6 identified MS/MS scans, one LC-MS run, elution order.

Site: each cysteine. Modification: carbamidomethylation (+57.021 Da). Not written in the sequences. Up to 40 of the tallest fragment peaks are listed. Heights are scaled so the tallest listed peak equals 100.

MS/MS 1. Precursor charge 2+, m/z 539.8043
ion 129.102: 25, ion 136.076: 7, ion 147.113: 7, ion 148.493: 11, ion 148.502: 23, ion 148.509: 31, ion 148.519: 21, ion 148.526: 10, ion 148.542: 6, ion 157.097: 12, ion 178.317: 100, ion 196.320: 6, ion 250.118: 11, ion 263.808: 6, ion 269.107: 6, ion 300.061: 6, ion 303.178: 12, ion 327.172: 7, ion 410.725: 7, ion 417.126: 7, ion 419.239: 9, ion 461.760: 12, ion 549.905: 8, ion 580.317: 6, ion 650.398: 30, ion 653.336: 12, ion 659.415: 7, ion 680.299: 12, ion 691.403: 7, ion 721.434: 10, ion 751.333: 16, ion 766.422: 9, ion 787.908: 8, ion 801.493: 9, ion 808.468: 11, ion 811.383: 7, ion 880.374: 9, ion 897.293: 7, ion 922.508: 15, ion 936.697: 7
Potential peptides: {"GVNSAFTVRK": "near certain"}
PTMs: none
Order taken from the database: G1-V2, F6-R9
Labelled peaks:
650.398 y(5)
129.102 a(2)
922.508 y(8)
157.097 b(2)
461.760 y(8)++
808.468 y(7)
721.434 y(6)
147.113 y(1)

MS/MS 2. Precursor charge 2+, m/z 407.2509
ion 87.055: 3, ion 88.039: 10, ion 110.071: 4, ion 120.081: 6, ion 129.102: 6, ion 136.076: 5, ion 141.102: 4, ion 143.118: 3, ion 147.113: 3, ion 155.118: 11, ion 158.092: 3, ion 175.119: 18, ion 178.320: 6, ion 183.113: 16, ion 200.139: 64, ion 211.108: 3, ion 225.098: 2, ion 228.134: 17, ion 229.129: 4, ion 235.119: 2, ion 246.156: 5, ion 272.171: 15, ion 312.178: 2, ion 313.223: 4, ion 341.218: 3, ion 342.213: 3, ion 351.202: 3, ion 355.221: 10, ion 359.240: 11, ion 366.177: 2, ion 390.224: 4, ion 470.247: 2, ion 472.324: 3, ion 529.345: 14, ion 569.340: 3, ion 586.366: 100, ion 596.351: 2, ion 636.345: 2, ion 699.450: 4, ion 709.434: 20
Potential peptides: {"NLGGLIAR": "near certain"}
PTMs: none
Order taken from the database: none
Labelled peaks:
586.366 y(6)
200.139 a(2)
175.119 y(1)
228.134 b(2)
529.345 y(5)
359.240 y(3)
246.156 y(2)
229.129 y(2)-NH3
699.450 y(7)
211.108 b(2)-NH3
342.213 y(3)-NH3
87.055 a(1)
341.218 internal LGGL
472.324 y(4)
158.092 y(1)-NH3
569.340 y(6)-NH3

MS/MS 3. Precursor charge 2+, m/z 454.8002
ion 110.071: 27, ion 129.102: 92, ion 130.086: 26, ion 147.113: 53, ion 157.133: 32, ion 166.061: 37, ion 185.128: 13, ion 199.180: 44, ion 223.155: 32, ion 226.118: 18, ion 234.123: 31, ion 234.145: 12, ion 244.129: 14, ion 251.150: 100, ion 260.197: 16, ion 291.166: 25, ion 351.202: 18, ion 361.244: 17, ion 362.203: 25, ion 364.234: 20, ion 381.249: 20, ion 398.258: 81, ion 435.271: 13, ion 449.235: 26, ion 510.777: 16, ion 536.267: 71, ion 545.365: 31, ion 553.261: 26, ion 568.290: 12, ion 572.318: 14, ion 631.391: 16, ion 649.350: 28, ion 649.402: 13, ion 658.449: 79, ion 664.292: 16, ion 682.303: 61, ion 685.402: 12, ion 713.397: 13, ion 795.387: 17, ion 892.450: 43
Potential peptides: {"LHLALTLK": "near certain"}
PTMs: none
Order taken from the database: none
Labelled peaks:
251.150 b(2)
129.102 y(1)-H2O
398.258 y(7)++
658.449 y(6)
147.113 y(1)
223.155 a(2)
157.133 internal LA-CO
545.365 y(5)
110.071 imm. H
130.086 y(1)-NH3
364.234 b(3)
361.244 y(3)
260.197 y(2)
631.391 b(6)-H2O
435.271 b(4)
649.402 b(6)
185.128 internal LA
Probably mixed in: LLDKGWLSSAGSK [z=3] - y(2) 234.145, y(3) 291.166, y(4) 362.203, y(5) 449.235, y(6) 536.267, y(7) 649.350, b(6) 713.397, y(9) 892.450

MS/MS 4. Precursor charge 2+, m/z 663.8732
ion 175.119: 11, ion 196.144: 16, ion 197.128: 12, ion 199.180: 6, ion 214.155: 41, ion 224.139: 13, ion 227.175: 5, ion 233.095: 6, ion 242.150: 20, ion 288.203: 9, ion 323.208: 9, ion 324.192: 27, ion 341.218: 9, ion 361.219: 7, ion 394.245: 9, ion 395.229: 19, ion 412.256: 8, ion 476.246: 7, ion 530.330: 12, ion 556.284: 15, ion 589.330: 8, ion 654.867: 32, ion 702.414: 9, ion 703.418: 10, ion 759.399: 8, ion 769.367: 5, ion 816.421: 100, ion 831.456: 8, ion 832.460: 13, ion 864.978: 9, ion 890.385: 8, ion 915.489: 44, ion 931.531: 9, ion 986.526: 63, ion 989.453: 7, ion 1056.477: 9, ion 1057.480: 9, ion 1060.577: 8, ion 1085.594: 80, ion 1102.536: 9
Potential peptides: {"QIVAVGNDLELR": "near certain"}
PTMs: none
Order taken from the database: Q1-I2, N7-D8, L9-E10
Labelled peaks:
816.421 y(7)
1085.594 y(10)
986.526 y(9)
915.489 y(8)
214.155 a(2)
654.867 precursor-H2O++
324.192 b(3)-NH3
242.150 b(2)
395.229 b(4)-NH3
224.139 b(2)-H2O
530.330 y(4)
175.119 y(1)
323.208 b(3)-H2O
394.245 b(4)-H2O
288.203 y(2)
341.218 b(3)
759.399 y(6)
412.256 b(4)
Probably mixed in: RGEVNPDGTEVELIDSVR [z=3] - y(3) 361.219, y(4) 476.246, b(5) 556.284, y(5) 589.330, y(6) 702.414, y(7) 831.456

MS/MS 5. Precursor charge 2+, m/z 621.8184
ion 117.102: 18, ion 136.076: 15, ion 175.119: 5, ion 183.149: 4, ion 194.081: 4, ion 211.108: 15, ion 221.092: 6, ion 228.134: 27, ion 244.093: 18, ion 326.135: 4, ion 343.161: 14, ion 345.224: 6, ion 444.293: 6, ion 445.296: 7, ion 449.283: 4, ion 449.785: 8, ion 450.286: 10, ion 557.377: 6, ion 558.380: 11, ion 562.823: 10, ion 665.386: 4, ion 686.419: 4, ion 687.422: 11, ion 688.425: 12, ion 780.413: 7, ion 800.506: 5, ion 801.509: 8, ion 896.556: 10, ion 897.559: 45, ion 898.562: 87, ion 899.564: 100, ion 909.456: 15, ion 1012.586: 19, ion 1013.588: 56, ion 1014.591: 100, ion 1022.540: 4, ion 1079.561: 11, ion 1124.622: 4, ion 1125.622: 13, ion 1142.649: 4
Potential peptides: {"YGIEDYLEIK": "very likely"}
PTMs: none
Order taken from the database: Y6-K10
Labelled peaks:
136.076 imm. Y
909.456 y(7)
1079.561 y(9)
780.413 y(6)
221.092 b(2)
1022.540 y(8)
665.386 y(5)

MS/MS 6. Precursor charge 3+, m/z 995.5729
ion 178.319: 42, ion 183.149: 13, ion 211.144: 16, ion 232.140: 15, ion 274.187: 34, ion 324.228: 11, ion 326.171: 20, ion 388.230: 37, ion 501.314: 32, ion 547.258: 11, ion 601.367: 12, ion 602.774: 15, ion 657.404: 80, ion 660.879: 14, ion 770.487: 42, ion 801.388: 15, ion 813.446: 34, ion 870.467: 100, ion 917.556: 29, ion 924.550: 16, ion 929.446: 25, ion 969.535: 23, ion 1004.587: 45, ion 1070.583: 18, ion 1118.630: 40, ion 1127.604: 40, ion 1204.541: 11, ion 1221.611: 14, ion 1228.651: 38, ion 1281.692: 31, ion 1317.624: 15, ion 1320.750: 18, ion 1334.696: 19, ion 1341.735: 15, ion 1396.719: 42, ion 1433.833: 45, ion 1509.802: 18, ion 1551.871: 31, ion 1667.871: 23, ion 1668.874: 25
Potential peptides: {"KAQLIIEGAAPVELPILTGTVGPDVIDVR": "very likely"}
PTMs: none
Order taken from the database: K1-A9, A10-E13, P15-I16, P23-D24, V25-D27, V28-R29
Labelled peaks:
870.467 y(8)
1433.833 b(14)
1127.604 y(11)
1228.651 y(12)
274.187 y(2)
813.446 y(7)
1551.871 y(15)
969.535 y(9)
326.171 internal PVE
1070.583 y(10)
1320.750 b(13)
924.550 b(9)
1341.735 y(13)
660.879 b(13)++
601.367 y(5)
324.228 internal LPI
Probably mixed in: VDREGPFQM[+15.9949]QISALDYNSFLGVIGVGR [z=3] - y(2) 232.140, y(4) 388.230, y(5) 501.314, y(7) 657.404, y(8) 770.487, b(7) 801.388, y(9) 917.556, b(8) 929.446, y(10) 1004.587, y(11) 1118.630, b(10) 1204.541, y(12) 1281.692, b(11) 1317.624, y(13) 1396.719, y(14) 1509.802, y(16) 1667.871

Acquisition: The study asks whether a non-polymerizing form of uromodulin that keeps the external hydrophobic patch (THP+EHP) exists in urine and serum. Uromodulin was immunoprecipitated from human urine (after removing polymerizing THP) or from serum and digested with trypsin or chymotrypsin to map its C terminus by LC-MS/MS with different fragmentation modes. Sample conditions: organism: Homo sapiens; method: Orbitrap Fusion Lumos, trypsin digest, EThcD. Enzyme: trypsin. Precursors were fragmented using HCD.